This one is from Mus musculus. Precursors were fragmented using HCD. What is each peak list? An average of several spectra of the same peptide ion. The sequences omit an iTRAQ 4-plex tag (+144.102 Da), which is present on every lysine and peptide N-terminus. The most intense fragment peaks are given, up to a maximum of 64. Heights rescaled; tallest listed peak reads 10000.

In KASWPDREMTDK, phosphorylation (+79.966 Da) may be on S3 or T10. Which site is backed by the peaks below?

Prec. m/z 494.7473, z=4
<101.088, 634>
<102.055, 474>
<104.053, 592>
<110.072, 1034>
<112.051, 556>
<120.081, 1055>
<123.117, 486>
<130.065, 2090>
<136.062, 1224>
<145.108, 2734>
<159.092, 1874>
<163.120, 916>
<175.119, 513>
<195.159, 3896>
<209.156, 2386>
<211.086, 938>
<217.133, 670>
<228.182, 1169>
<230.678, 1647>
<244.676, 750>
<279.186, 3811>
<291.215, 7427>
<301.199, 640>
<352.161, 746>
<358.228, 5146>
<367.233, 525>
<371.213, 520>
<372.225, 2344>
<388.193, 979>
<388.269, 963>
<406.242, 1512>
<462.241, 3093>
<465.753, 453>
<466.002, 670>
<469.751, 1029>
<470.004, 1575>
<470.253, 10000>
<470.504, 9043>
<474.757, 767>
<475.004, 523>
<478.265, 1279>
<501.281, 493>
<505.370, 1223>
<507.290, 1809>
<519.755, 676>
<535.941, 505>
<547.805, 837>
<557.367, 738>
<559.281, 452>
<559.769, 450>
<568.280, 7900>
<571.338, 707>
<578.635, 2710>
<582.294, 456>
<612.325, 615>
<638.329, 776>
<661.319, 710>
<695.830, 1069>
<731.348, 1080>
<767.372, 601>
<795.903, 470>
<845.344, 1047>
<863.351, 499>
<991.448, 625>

Ion evidence (y6++ at 462.241, y3 at 507.290 and y8++ at 568.280) fits S3, not T10. The residue carrying it is S3: KAS(ph)WPDREMTDK.

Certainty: near certain, 99%
Annotation:
* 291.215 = y1
* 406.242 = y2
* 507.290 = y3
* 638.329 = y4
* 767.372 = y5
* 462.241 = y6++
* 519.755 = y7++
* 568.280 = y8++
* 661.319 = y9++
* 209.156 = b1++
* 244.676 = b2++
* 559.281 = y8-H2O++
* 559.769 = y8-NH3++
* 695.830 = y10-H3PO4++
* 731.348 = y11-H3PO4++
* 557.367 = b3-H3PO4
* 279.186 = b3-H3PO4++
* 372.225 = b4-H3PO4++
* 478.265 = b6-H3PO4++
* 470.253 = precursor-H3PO4++++
* 102.055 = immonium E
* 104.053 = immonium M
* 159.092 = immonium W
* 145.108 = tag ion
* 470.504 = precursor-H3PO4++++ M+1